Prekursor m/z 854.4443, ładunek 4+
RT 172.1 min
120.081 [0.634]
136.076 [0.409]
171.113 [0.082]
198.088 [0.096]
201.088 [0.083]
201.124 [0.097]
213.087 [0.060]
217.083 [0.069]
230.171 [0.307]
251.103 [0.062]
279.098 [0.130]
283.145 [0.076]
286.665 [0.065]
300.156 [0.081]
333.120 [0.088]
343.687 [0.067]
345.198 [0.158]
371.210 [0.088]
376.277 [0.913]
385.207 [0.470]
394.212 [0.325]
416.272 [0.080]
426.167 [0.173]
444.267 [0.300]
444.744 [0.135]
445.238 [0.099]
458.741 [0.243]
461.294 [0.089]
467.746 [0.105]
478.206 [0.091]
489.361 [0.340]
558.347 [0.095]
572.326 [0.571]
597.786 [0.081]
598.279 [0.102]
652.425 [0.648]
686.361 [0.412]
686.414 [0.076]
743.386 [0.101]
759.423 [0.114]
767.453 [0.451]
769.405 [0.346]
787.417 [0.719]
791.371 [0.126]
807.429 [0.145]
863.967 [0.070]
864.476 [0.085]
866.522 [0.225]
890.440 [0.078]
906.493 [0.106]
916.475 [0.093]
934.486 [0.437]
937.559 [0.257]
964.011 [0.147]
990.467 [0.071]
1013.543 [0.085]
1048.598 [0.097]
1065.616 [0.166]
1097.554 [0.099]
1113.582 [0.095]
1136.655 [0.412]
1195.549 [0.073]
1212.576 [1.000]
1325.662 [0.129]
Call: [TMT6plex]-DVQNTFYDIVAELGAM[Oxidation]EHAQAVDYIK[TMT6plex]
Certainty: 90%
Modified residues: a TMT 6/10/11-plex tag on the N-terminus, oxidation on M16 and a TMT 6/10/11-plex tag on K26; Error: +7.7 ppm; Explained intensity: 71%; Organism: Homo sapiens; Measured neutral mass: 3413.748 Da; Order not fixed by the main ion series: N4-T5, V10-H18
What each peak is: 1212.576 [b8]; 376.277 [y1]; 787.417 [b5]; 652.425 [y3]; 120.081 [imm F]; 572.326 [b3]; 767.453 [y4]; 934.486 [b6]; 1136.655 [y8]; 136.076 [imm Y]; 769.405 [b5-H2O]; 489.361 [y2]; 230.171 [whole tag]; 444.267 [b2]; 937.559 [y6]; 866.522 [y5]; 426.167 [internal-FYD]; 1065.616 [y7]; 345.198 [b1]; 279.098 [internal-YD]; 1325.662 [b9]; 759.423 [a5]; 906.493 [a6]; 1097.554 [b7]; 1048.598 [y7-NH3]; 916.475 [b6-H2O]; 201.088 [internal-AE]; 171.113 [internal-VA]; 300.156 [internal-VAE]; 416.272 [a2]; 1195.549 [b8-NH3]; 251.103 [internal-YD-CO]

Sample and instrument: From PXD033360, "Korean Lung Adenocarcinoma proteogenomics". In terms of species, the sample is from Homo sapiens. Conditions of this sample: material: lung tissue; clinical group: never-smoker lung adenocarcinoma without EGFR or ALK alteration; extract: tryptic peptides, high-pH reversed-phase fraction, global proteome; fraction: 21. Protein digestion was performed with trypsin. MS/MS on Q Exactive, fragmentation by HCD.